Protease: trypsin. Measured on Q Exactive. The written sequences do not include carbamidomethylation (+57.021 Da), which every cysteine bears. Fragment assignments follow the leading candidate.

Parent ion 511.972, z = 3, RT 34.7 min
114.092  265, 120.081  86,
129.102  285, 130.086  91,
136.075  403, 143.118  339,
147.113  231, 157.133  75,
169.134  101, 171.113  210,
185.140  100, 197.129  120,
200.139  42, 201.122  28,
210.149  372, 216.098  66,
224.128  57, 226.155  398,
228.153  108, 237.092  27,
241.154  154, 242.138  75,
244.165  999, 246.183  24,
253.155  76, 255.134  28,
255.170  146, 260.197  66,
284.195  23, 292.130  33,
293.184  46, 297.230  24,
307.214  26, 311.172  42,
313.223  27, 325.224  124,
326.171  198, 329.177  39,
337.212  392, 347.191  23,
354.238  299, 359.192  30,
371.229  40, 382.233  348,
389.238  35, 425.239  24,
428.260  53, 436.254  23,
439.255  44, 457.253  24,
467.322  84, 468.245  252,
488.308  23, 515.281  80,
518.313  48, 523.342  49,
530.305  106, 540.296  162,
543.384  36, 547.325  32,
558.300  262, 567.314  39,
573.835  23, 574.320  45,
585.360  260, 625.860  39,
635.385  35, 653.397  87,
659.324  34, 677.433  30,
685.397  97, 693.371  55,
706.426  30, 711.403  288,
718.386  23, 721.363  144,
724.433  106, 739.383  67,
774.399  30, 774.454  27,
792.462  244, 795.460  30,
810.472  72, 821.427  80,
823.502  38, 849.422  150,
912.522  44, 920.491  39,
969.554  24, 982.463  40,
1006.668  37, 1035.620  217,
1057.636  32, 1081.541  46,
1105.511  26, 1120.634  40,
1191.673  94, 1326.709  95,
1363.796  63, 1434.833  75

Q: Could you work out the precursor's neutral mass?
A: 1532.894 Da; that is (m/z − 1.00728) times 3.

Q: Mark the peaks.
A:
- 129.102: y1-H2O
- 130.086: y1-NH3
- 143.118: a2
- 147.113: y1
- 171.113: b2
- 226.155: y2-H2O
- 244.165: y2
- 284.195: b3
- 325.224: internal-PKV
- 359.192: y3
- 371.229: b4
- 468.245: internal-PVGVD
- 515.281: y5
- 518.313: y10++
- 573.835: y11-NH3++
- 625.860: y12++
- 685.397: b14-H2O++
- 706.426: b7-H2O
- 711.403: y7
- 724.433: b7
- 792.462: y8-H2O
- 810.472: y8
- 823.502: b8
- 1035.620: y10
- 1363.796: y13
- 1434.833: y14

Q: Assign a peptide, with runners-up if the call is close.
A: {"VAISQPKVPVGVDPK": "99%"}

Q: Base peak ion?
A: Peak m/z 244.165 -> y2: the last 2 residues (PK), charge 1+.